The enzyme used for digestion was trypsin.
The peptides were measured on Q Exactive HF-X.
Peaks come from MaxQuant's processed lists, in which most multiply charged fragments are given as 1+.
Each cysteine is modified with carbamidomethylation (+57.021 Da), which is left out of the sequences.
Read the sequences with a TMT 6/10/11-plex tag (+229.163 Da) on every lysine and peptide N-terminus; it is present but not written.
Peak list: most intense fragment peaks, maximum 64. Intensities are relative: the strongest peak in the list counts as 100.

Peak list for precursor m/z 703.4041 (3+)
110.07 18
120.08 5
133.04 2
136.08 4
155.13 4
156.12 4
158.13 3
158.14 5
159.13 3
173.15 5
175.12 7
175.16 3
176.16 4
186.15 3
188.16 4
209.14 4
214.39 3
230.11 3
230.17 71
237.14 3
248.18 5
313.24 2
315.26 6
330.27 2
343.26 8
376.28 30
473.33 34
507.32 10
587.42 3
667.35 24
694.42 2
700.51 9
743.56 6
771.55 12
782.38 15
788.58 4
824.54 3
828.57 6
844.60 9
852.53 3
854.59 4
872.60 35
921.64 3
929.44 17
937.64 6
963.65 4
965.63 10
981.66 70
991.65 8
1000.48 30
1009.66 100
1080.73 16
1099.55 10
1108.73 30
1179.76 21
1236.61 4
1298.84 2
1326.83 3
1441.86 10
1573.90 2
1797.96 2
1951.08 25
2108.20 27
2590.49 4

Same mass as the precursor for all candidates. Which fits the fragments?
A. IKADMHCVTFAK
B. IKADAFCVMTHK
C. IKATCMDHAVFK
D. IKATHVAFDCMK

Selected: D, IKATHVAFDCMK. Matched b and y ions per candidate: 4 for A, 4 for B, 6 for C and 17 for D.

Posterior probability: 0.99
Assigned peaks: imm(H) = 110.07; imm(F) = 120.08; imm(C(cam)) = 133.04; int(HV-CO) = 209.14; whole tag = 230.17; int(HV) = 237.14; a1 = 315.26; b1 = 343.26; y1 = 376.28; y2 = 507.32; y3 = 667.35; b2 = 700.51; a3 = 743.56; b3 = 771.55; y4 = 782.38; a4 = 844.60; b4-H2O = 854.59; b4 = 872.60; y5 = 929.44; a5 = 981.66; b5-H2O = 991.65; y6 = 1000.48; b5 = 1009.66; a6 = 1080.73; y7 = 1099.55; b6 = 1108.73; b7 = 1179.76; y8 = 1236.61; a8 = 1298.84; b8 = 1326.83; b9 = 1441.86; precursor = 2108.20